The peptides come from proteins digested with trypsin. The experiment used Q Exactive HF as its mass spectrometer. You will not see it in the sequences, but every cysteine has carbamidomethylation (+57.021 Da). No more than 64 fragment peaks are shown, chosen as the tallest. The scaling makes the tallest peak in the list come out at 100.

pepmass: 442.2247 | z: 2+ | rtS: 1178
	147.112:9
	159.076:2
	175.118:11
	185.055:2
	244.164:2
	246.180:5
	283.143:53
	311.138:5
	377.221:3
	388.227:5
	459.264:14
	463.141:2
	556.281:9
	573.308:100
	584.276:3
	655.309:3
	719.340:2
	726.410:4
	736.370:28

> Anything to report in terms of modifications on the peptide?
No reportable modification.

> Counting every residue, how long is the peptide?
7 residues in total.

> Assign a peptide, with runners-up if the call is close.
FYNANVR
Assignment confidence: very strong, 98%

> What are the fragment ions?
175.118 is y1; 388.227 is y3; 459.264 is y4; 573.308 is y5; 736.370 is y6; 311.138 is b2; 556.281 is y5-NH3; 719.340 is y6-NH3; 283.143 is a2

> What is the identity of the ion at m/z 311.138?
m/z 311.138, ion b2, the first 2 residues (FY), charge 1+.